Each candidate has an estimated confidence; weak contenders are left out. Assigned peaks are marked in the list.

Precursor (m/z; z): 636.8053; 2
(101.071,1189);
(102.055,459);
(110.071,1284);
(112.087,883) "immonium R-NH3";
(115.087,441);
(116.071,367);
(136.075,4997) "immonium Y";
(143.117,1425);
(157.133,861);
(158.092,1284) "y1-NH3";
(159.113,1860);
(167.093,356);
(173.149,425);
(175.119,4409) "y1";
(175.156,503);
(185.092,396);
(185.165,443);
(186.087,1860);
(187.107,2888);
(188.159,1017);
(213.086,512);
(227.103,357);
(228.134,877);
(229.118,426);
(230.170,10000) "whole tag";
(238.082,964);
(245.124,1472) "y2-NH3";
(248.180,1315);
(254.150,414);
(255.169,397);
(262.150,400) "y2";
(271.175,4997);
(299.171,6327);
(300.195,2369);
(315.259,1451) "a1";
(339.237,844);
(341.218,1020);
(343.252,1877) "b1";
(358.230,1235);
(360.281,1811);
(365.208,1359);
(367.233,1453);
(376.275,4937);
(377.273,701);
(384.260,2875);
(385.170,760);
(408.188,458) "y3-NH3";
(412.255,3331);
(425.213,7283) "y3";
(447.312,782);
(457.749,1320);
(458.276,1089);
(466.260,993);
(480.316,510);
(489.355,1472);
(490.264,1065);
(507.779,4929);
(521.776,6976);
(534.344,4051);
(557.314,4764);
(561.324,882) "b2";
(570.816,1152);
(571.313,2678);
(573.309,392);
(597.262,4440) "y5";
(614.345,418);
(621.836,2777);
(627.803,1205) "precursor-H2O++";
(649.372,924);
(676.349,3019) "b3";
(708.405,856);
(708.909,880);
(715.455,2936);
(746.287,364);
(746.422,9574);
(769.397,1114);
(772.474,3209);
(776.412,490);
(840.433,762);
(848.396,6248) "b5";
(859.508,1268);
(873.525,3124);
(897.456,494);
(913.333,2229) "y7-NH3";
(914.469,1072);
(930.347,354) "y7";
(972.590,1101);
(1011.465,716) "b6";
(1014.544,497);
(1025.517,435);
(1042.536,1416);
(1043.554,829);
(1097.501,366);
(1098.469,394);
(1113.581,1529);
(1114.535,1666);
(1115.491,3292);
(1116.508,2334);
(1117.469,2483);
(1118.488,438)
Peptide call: (+229.16)-IW(+31.99)DGDYSR
P(correct): 90%
Alternative assignments: none
Formula: C53[13C]4H82N13[15N]O19
Calculated monoisotopic mass: 1271.5985 Da
Mass error: -1.9 ppm
Share of listed intensity explained: 29%
Organism: Qipengyuania flava
Order taken from the database: G4-D5

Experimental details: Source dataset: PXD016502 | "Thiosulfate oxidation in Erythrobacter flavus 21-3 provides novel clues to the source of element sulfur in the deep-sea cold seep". Origin (species): Qipengyuania flava. Conditions of this sample: strain: 21-3; genome: CP032228; material: cells; genotype: wild type; medium: 2216E marine broth in artificial seawater. Cleaved with trypsin. Instrument: Q Exactive Plus (fragmentation by HCD).